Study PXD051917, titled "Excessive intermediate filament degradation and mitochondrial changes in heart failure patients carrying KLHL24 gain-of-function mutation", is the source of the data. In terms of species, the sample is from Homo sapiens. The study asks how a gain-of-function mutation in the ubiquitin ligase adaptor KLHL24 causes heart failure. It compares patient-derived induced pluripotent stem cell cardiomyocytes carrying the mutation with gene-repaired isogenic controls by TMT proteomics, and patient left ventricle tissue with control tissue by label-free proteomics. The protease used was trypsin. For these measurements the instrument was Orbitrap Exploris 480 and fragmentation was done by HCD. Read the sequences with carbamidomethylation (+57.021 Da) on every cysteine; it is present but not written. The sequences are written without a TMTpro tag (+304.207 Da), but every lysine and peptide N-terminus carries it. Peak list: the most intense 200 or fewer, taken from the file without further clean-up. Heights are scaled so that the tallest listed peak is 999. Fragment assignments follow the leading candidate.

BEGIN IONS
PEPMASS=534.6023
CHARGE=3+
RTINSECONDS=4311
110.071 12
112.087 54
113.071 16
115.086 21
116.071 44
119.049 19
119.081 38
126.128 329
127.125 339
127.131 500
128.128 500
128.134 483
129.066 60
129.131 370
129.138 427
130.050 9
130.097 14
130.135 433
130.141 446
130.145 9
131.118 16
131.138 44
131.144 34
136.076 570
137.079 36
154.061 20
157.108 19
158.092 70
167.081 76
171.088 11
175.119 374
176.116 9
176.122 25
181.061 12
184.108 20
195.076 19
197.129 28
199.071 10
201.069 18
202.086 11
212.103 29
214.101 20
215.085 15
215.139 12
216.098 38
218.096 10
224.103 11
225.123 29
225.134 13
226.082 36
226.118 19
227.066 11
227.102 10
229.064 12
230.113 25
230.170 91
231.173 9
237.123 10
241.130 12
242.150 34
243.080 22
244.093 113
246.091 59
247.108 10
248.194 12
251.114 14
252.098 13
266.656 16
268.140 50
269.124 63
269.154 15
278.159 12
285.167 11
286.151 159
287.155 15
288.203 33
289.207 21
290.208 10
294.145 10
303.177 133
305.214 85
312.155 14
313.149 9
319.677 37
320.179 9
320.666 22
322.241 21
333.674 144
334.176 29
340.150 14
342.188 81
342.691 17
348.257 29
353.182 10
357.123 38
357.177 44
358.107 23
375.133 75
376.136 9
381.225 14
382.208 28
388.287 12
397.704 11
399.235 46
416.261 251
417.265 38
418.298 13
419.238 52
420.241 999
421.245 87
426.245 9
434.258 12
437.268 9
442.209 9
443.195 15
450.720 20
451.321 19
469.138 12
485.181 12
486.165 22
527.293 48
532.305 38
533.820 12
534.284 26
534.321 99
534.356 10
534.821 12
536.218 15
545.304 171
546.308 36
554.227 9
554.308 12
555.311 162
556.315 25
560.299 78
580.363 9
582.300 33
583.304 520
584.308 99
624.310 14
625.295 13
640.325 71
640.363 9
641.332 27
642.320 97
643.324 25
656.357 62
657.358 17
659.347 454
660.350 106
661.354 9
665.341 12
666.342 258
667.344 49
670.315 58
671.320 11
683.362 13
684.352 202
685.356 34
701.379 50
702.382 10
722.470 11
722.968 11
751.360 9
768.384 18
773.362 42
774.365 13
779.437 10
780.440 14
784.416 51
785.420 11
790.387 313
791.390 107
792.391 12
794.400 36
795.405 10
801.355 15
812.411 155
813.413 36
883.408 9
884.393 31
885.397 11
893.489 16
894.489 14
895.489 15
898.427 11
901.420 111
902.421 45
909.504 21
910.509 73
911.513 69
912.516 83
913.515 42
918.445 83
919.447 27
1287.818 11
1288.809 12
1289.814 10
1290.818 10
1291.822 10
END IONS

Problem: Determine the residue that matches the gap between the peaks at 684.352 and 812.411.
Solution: A residue mass of 128.059, that of glutamine (Q), matches the observed gap of 128.059.

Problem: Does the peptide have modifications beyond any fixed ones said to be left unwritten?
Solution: Modifications to report: none.

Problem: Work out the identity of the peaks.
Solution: 112.087 immonium R-17; 126.128 tag reporter; 127.125 tag reporter; 127.131 tag reporter; 128.128 tag reporter; 128.134 tag reporter; 129.131 tag reporter; 129.138 tag reporter; 130.135 tag reporter; 130.141 tag reporter; 130.145 tag reporter; 131.138 tag reporter; 131.144 tag reporter; 136.076 immonium Y; 137.079 immonium Y iso1; 157.108 y1-18; 158.092 y1-17; 175.119 y1; 176.122 y1 iso1; 212.103 TQ-18 internal; 216.098 NE-28 internal; 218.096 MN-28 internal; 226.082 NE-18 internal; 230.113 TQ internal; 242.150 LQ internal; 244.093 NE internal; 246.091 MN internal; 285.167 y2-18; 286.151 y2-17; 287.155 y2-17 iso1; 303.177 y2; 305.214 tag ion; 357.123 MNE-18 internal; 357.177 NEL internal; 375.133 MNE internal; 376.136 MNE internal iso1; 399.235 y3-17; 416.261 y3; 417.265 y3 iso1; 420.241 b1; 421.245 b1 iso1; 450.720 y7-18^2+; 527.293 y4-18; 545.304 y4; 546.308 y4 iso1; 555.311 a2; 556.315 a2 iso1; 583.304 b2; 584.308 b2 iso1; 642.320 y5-17; 643.324 y5-17 iso1; 656.357 a3; 657.358 a3 iso1; 659.347 y5; 660.350 y5 iso1; 661.354 y5 iso2; 666.342 b3-18; 667.344 b3-18 iso1; 684.352 b3; 685.356 b3 iso1; 773.362 y6-17; 774.365 y6-17 iso1; 784.416 a4; 785.420 a4 iso1; 790.387 y6; 791.390 y6 iso1; 792.391 y6 iso2; 794.400 b4-18; 795.405 b4-18 iso1; 812.411 b4; 813.413 b4 iso1; 901.420 y7-17; 902.421 y7-17 iso1; 918.445 y7; 919.447 y7 iso1

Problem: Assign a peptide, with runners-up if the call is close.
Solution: DYTQMNELQR
Chance of being right: 0.99
Next best: none

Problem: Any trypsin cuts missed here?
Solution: None were missed.

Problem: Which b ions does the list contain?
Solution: b1, b2, b3 and b4.